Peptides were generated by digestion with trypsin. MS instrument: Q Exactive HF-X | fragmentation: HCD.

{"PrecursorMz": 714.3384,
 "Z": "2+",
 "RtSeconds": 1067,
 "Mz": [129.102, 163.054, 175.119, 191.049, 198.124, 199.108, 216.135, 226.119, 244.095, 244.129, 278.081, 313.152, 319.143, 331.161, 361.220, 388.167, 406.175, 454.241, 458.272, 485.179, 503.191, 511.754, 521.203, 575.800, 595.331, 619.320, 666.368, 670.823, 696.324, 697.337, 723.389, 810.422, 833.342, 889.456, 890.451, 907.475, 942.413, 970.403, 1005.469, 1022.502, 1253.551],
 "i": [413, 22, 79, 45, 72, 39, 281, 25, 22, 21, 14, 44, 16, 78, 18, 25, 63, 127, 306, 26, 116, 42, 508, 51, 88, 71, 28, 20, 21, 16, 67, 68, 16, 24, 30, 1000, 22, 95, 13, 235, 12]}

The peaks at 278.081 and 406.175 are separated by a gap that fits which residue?
The interval measures 128.094 and matches lysine (K), residue mass 128.095.

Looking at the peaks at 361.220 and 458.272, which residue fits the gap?
The interval measures 97.052 and matches proline (P), residue mass 97.053.

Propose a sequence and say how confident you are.
SCSKDPSGAHPSVR
Est. probability: 0.99
Next best: none found

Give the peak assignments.
  163.054 a2
  175.119 y1
  191.049 b2
  198.124 int. SK-H2O
  216.135 int. SK
  244.129 int. KD
  278.081 b3
  313.152 int. PSGA
  319.143 int. CSK
  331.161 int. SKD
  361.220 y3
  388.167 b4-H2O
  406.175 b4
  454.241 y9++
  458.272 y4
  503.191 b5-H2O
  511.754 y10++
  521.203 b5
  575.800 y11++
  595.331 y5
  619.320 y12++
  666.368 y6
  670.823 y13++
  723.389 y7
  810.422 y8
  833.342 b9
  889.456 y9-H2O
  890.451 y9-NH3
  907.475 y9
  942.413 a10
  970.403 b10
  1005.469 y10-NH3
  1022.502 y10
  1253.551 b13

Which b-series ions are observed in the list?
b2, b3, b4, b5, b9, b10 and b13.